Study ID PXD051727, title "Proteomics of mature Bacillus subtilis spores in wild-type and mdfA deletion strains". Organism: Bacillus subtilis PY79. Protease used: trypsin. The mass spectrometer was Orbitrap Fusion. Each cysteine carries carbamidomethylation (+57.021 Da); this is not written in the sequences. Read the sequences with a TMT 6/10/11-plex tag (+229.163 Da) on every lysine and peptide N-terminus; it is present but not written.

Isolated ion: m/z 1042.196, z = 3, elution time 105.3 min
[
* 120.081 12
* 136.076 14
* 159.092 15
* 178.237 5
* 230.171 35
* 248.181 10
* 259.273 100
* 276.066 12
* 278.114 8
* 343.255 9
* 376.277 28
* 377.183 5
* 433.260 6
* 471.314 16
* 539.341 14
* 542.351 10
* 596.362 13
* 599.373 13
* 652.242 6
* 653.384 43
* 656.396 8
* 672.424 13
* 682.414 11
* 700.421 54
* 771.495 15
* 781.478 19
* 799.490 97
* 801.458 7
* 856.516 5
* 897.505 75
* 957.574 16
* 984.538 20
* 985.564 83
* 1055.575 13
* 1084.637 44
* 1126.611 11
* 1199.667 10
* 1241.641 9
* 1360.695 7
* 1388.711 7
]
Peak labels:
376.28,y1 +K
539.34,y2 +Y
596.36,y3 +G
653.38,y4 +G
897.51,y6 +PF
984.54,y7 +S
1055.58,y8 +A
1126.61,y9 +A
1241.64,y10 +D
1388.71,y11 +F
343.26,b1 +L
471.31,b2 +Q
542.35,b3 +A
599.37,b4 +G
700.42,b5 +T
799.49,b6 +V
985.56,b7 +W
1084.64,b8 +V
1199.67,b9 +N(deam)
682.41,b5-H2O
781.48,b6-H2O
672.42,a5
771.50,a6
957.57,a7
276.07,int. N(deam)C
278.11,int. YN
377.18,int. YNV
120.08,imm F
136.08,imm Y
159.09,imm W
230.17,cleaved tag
Sequences that fit:
1) LQAGTVWVN(deam)CYNVFDAASPFGGYK isolated at M+1, 80%
2) LQAGTVWVNCYN(deam)VFDAASPFGGYK isolated at M+1, 5%
From protein: Putative aldehyde dehydrogenase DhaS (dhaS, O34660)
Residues: 444-467
Observed mass: 3123.566 Da (M+1 peak)